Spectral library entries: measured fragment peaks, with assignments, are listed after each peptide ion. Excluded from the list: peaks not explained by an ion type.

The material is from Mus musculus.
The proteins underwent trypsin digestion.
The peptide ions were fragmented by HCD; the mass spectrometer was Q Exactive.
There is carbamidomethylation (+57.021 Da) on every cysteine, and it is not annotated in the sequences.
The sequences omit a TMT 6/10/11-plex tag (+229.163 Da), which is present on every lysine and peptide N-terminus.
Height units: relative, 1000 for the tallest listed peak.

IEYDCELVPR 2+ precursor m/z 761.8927
102.056 ... 48 imm(E)
136.076 ... 91 imm(Y)
158.093 ... 61 y1-NH3
175.119 ... 173 y1
230.170 ... 1000 cleaved tag
255.145 ... 134 y2-NH3
272.172 ... 145 y2
315.260 ... 209 a1
343.255 ... 282 b1
403.165 ... 47 CEL internal
472.298 ... 137 b2
484.325 ... 112 y4
635.362 ... 43 b3
750.388 ... 134 b4
773.397 ... 186 y6
1011.467 ... 43 a6
1039.460 ... 137 b6
1051.491 ... 50 y8
1152.544 ... 45 b7
Posterior probability: 99%

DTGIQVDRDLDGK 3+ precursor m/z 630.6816
230.170 ... 855 cleaved tag
345.198 ... 313 b1
376.276 ... 227 y1
433.298 ... 1000 y2
446.246 ... 113 b2
466.773 ... 346 y6²⁺
500.248 ... 128 DRDL internal
503.266 ... 275 b3
548.325 ... 191 y3
588.357 ... 109 a4
615.319 ... 230 b9²⁺
616.352 ... 317 b4
661.408 ... 149 y4
729.375 ... 309 b11²⁺
744.410 ... 237 b5
773.424 ... 160 y12²⁺
776.436 ... 95 y5
843.478 ... 82 b6
958.506 ... 139 b7
Posterior probability: 99%

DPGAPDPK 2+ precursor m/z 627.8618
230.170 ... 366 cleaved tag
345.197 ... 495 b1
376.276 ... 156 y1
473.329 ... 1000 y2
499.272 ... 75 b3
542.313 ... 88 a4
570.308 ... 91 b4
782.387 ... 173 b6
910.519 ... 68 y7
Posterior probability: 98%

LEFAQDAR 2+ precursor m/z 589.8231
112.087 ... 44 imm(R-NH3)
120.081 ... 33 imm(F)
157.109 ... 25 y1-H2O
158.093 ... 120 y1-NH3
175.119 ... 256 y1
228.146 ... 18 y2-H2O
229.130 ... 111 y2-NH3
230.170 ... 321 cleaved tag
244.093 ... 23 QD internal
246.156 ... 1000 y2
315.130 ... 20 AQD internal
315.260 ... 90 a1
343.255 ... 120 b1
444.303 ... 49 a2
472.298 ... 223 b2
619.366 ... 160 b3
662.409 ... 20 a4
690.403 ... 102 b4
707.348 ... 38 y6
818.462 ... 48 b5
836.391 ... 28 y7
933.489 ... 143 b6
Posterior probability: 99%

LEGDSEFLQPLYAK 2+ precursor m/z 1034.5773
101.071 ... 39 imm(Q)
120.081 ... 96 imm(F)
183.149 ... 53 PL-CO internal
211.144 ... 60 PL internal
230.170 ... 1000 cleaved tag
315.260 ... 140 a1
343.254 ... 187 b1
376.276 ... 441 y1
444.302 ... 63 a2
447.313 ... 232 y2
472.297 ... 157 b2
529.320 ... 43 b3
610.376 ... 189 y3
644.345 ... 345 b4
731.379 ... 59 b5
820.513 ... 349 y5
832.425 ... 44 a6
860.420 ... 226 b6
931.547 ... 48 y6-NH3
932.549 ... 50 y6-NH3 M+1
979.492 ... 52 a7
1007.488 ... 156 b7
1120.574 ... 70 b8
1248.632 ... 111 b9
Posterior probability: 99%

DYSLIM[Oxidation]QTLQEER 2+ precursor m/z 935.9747
112.087 ... 61 imm(R-NH3)
158.093 ... 127 y1-NH3
175.119 ... 436 y1
230.170 ... 428 cleaved tag
304.162 ... 332 y2
317.202 ... 58 a1
345.197 ... 728 b1
480.266 ... 180 a2
508.261 ... 259 b2
567.299 ... 169 a3
577.282 ... 95 b3-H2O
595.293 ... 479 b3
674.347 ... 89 y5
680.382 ... 246 a4
690.366 ... 112 b4-H2O
708.377 ... 524 b4
775.394 ... 56 y6
793.466 ... 169 a5
821.460 ... 352 b5
886.425 ... 82 y7-NH3
903.453 ... 85 y7
903.976 ... 731 p-CH4SO²⁺
904.478 ... 1000 p-CH4SO²⁺ M+1
986.491 ... 267 y8-CH4SO
1032.557 ... 57 b7-CH4SO
1099.575 ... 122 y9-CH4SO
1212.655 ... 56 y10-CH4SO
1299.693 ... 84 y11-CH4SO
1462.757 ... 127 y12-CH4SO
Posterior probability: 99%